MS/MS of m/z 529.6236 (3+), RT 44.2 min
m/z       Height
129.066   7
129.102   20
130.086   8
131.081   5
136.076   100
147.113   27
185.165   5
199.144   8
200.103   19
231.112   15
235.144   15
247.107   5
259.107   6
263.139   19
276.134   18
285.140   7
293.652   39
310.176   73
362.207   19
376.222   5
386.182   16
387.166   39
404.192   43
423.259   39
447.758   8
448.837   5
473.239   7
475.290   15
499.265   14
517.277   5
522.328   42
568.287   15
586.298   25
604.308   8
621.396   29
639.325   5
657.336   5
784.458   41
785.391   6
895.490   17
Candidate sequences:
1. QFQLSAQYVVLYK (99%)
Error: -0.9 ppm | Intensity explained: 85% | Backbone bonds with an ion: 10 of 12 | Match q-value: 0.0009 | Precursor neutral mass: 1585.849 Da | Stretches of unproven order: Q1-F2, A6-Q7
Fragment annotation: [(147.113, "y1+"), (310.176, "y2+"), (423.259, "y3+"), (522.328, "y4+"), (621.396, "y5+"), (784.458, "y6+"), (276.134, "b2+"), (404.192, "b3+"), (517.277, "b4+"), (604.308, "b5+"), (129.102, "y1-H2O+"), (130.086, "y1-NH3+"), (895.490, "y7-NH3+"), (259.107, "b2-NH3+"), (386.182, "b3-H2O+"), (387.166, "b3-NH3+"), (499.265, "b4-H2O+"), (586.298, "b5-H2O+"), (657.336, "b6-H2O+"), (785.391, "b7-H2O+"), (199.144, "int VV"), (200.103, "int AQ"), (235.144, "int YV-CO"), (263.139, "int YV"), (362.207, "int YVV"), (376.222, "int VLY"), (475.290, "int YVVL"), (136.076, "Y immonium")]

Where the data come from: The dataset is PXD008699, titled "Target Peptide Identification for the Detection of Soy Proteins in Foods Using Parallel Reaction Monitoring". The biological material was derived from Glycine max. Sample details: material: seed (soy ingredient); extract: Tris-HCl urea DTT PVPP buffer, tryptic digest. The protein sample was treated with trypsin for digestion. Note that the data were acquired on Q Exactive with HCD fragmentation.